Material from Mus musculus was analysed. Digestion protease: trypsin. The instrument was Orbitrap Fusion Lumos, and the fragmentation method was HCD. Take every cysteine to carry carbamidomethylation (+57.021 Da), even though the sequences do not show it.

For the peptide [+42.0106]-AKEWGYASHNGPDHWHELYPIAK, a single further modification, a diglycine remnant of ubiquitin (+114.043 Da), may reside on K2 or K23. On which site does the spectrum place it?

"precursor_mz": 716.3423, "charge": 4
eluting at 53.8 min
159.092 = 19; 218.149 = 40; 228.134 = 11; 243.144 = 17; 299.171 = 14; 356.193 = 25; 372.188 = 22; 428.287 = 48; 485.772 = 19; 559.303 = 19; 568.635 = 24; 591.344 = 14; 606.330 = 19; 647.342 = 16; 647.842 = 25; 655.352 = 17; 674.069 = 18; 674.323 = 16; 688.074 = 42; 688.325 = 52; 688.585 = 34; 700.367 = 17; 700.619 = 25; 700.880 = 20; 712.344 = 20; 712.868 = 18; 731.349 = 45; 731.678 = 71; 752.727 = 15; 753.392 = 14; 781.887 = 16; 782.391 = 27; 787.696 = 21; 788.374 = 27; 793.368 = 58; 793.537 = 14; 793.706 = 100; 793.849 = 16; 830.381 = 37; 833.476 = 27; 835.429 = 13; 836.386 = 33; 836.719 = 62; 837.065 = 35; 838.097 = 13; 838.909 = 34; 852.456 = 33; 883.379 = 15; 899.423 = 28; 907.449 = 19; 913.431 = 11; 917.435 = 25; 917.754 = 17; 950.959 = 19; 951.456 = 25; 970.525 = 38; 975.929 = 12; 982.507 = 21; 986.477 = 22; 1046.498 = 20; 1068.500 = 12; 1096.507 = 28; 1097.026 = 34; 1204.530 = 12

The position is K2, as in [+42.0106]-AK[+114.0429]EWGYASHNGPDHWHELYPIAK. Ion(s) y4 at 428.287, y19 3+ at 731.349 and y20 3+ at 793.368: match for K2, no match for K23.

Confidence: 0.99
Labelled peaks:
159.092	immonium W
218.149	y2
356.193	b2
428.287	y4
485.772	y8 2+
591.344	y5
647.342	y10 2+
647.842	y10 2+ iso1
688.074	y22 4+
688.325	y22 4+ iso1
712.344	y18 3+
731.349	y19 3+
731.678	y19 3+ iso1
753.392	y12 2+
781.887	y13 2+
782.391	y13 2+ iso1
793.368	y20 3+
793.706	y20 3+ iso1
833.476	y7
836.386	y21 3+
836.719	y21 3+ iso1
838.909	y14 2+
907.449	y15 2+
950.959	y16 2+
951.456	y16 2+ iso1
970.525	y8
986.477	y17 2+
1096.507	y19 2+